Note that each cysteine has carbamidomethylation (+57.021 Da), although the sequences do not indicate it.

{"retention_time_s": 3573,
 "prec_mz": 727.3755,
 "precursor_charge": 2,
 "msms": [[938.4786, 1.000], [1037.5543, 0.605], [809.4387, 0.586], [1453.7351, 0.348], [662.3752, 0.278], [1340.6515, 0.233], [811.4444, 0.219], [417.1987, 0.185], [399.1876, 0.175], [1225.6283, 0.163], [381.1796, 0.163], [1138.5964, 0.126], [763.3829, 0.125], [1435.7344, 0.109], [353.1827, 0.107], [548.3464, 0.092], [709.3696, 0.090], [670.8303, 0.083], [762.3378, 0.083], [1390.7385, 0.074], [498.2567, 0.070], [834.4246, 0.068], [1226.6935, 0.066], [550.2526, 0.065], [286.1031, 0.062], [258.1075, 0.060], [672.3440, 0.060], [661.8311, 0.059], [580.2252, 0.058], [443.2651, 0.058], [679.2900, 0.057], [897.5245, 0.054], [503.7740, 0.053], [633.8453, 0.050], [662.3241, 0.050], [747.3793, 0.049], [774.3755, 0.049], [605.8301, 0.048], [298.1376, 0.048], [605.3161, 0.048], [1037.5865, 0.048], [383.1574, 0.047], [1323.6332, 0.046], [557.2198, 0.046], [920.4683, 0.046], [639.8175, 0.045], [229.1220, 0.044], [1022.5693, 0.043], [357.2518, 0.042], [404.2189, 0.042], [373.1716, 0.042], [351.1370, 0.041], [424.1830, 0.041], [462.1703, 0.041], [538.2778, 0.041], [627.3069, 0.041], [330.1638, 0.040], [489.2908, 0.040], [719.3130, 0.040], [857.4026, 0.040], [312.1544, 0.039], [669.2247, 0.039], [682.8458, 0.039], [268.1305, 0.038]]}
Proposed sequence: IDSTVEFDSTIVK
Assignment confidence: firm
Elemental formula: C64H104N14O24
Error: +1.1 ppm
Share of listed intensity explained: 62%
Bond coverage: 7 of 12
Precursor neutral mass: 1452.736 Da
Order taken from the database: D8-K13
Marked peaks: 662.38 = y6, 809.44 = y7, 938.48 = y8, 1037.55 = y9, 1138.60 = y10, 1225.63 = y11, 1340.65 = y12, 670.83 = y12(2+), 229.12 = b2, 417.20 = b4, 920.47 = y8-H2O, 1323.63 = y12-NH3, 661.83 = y12-H2O(2+), 662.32 = y12-NH3(2+), 298.14 = b3-H2O, 399.19 = b4-H2O, 498.26 = b5-H2O, 627.31 = b6-H2O, 774.38 = b7-H2O, 1453.74 = precursor, 312.15 = int. TVE-H2O, 330.16 = int. TVE

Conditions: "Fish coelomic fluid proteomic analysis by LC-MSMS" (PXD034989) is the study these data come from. Proteolysis was carried out with trypsin. Spectra from timsTOF Pro.